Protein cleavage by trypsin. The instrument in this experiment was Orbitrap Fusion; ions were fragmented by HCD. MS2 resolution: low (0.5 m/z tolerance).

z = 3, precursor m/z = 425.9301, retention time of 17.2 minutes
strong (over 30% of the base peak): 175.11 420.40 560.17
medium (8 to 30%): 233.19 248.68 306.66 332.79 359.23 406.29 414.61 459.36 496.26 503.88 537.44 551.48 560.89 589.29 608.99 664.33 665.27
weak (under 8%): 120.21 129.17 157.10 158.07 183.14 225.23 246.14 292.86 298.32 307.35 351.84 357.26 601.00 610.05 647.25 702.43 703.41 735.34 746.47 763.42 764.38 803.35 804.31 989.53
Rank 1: RLSVRPAHLAR
Confidence: very strong, 99%
Other contenders: none in contention
PTMs: none | Elemental formula: C55H98N22O13 | Monoisotopic mass: 1274.7684 Da | Precursor mass error: +0.1 ppm | Explained intensity: 51% | Bonds covered: 8 of 10 | Measured neutral mass: 1274.768 Da
Fragment ions: a1 = 129.17, y1-H2O = 157.10, y1 = 175.11, y2 = 246.14, y4²⁺ = 248.68, b5²⁺ or b8³⁺ = 306.66, y6²⁺ = 332.79, b3 = 357.26, y3 = 359.23, b8²⁺ = 459.36, y4 = 496.26, y9²⁺ = 503.88, b10²⁺ or y10-H2O²⁺ = 551.48, y10²⁺ = 560.17, y6 = 664.33, y6 iso1 = 665.27, b7-NH3 = 763.42, b7-NH3 iso1 = 764.38